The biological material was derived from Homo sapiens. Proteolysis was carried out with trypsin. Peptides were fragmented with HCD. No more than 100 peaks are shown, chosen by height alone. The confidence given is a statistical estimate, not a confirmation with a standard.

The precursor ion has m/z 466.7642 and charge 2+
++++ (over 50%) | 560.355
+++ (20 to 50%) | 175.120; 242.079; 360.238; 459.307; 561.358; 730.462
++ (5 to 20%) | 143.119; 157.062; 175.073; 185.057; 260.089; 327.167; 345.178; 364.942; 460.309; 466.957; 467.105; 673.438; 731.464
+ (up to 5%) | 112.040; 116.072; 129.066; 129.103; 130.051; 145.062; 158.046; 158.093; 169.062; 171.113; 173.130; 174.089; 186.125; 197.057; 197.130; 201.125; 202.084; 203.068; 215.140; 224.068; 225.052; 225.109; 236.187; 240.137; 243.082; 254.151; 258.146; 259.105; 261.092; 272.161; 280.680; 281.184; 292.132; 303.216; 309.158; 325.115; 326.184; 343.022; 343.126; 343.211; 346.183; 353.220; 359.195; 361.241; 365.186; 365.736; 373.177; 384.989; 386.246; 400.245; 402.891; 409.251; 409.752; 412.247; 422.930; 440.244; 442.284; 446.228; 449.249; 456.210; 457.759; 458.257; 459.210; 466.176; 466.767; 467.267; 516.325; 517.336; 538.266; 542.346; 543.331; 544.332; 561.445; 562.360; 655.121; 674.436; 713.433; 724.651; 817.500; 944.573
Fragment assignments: internal GI-CO 143.119; internal SG 145.062; y1-NH3 158.093; internal GI 171.113; internal TV-CO 173.130; a2 175.073; y1 175.120; b2-H2O 185.057; internal GK 186.125; internal IT-H2O 197.130; internal TV 201.125; b2 203.068; internal IT 215.140; internal SGI-H2O 240.137; b3-H2O 242.079; b3-H2O iso1 243.082; internal GIT-H2O 254.151; internal SGI 258.146; b3 260.089; b3 iso1 261.092; internal GIT 272.161; y5(2+) 280.680; y5(2+) iso1 281.184; y2 303.216; y3-NH3 343.211; a4 345.178; a4 iso1 346.183; internal SGIT 359.195; y3 360.238; y3 iso1 361.241; y7(2+) 365.736; b4 373.177; y8-H2O(2+) 400.245; y8(2+) 409.251; y8(2+) iso1 409.752; y4-NH3 442.284; b5-H2O 456.210; precursor-H2O(2+) 457.759; y4 459.307; y4 iso1 460.309; precursor(2+) 466.767; precursor(2+) iso1 467.267; y5-H2O 542.346; y5-NH3 543.331; y5-NH3 iso1 544.332; y5 560.355; y5 iso1 561.358; y5 iso2 562.360; y6 673.438; y6 iso1 674.436; y7-NH3 713.433; y7 730.462; y7 iso1 731.464; y8 817.500
Match: N(+0.98)SGITVGKR
Confidence: 99%
Competing matches: nothing close
Modified residues: deamidation on N1; Elemental formula: C38H69N13O14; Calculated monoisotopic mass: 931.5087 Da; Precursor error: +5.5 ppm; Share of listed intensity explained: 80%; Backbone bonds with an ion: 8 of 8; Order not fixed by the main ion series: none